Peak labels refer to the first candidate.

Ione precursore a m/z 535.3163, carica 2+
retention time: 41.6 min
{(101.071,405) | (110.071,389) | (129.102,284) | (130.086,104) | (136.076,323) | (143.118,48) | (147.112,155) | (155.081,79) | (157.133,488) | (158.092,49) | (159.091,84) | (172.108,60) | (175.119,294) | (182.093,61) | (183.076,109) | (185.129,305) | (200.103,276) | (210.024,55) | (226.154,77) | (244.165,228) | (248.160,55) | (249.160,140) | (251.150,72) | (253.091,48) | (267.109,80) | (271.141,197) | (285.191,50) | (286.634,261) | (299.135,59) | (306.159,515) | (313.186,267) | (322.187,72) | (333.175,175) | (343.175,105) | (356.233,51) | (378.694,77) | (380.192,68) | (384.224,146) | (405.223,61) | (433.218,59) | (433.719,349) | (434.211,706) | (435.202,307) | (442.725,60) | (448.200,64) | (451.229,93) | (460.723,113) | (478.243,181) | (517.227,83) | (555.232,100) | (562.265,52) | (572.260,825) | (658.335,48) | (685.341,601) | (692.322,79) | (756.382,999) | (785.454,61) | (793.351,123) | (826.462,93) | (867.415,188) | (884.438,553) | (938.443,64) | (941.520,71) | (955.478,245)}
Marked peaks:
- y1 +K, 147.112
- y2 +P, 244.165
- y9, 941.520
- b2 +KP, 226.154
- b8, 826.462
- y1-H2O, 129.102
- y1-NH3, 130.086
- b8-NH3^2, 405.223
Ranking:
* KPLSTEGIPK, 90%
PTMs: none
Mass error: +0.1 ppm
Cleavages seen: 4 of 9
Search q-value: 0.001
Taxon: Sus scrofa
Measured neutral mass: 1068.618 Da
Further peaks fit a co-eluting peptide: LAQALHEMR (2+, m/z 534.78): y1 175.119, b2 185.129, y2 306.159, b3 313.186, b4 384.224, y3 435.202, y4 572.260, y5 685.341, y6 756.382, y7 884.438, y8 955.478

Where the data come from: Sample species: Sus scrofa domesticus. Proteins were proteolysed with trypsin. Acquisition: HCD on Q Exactive HF.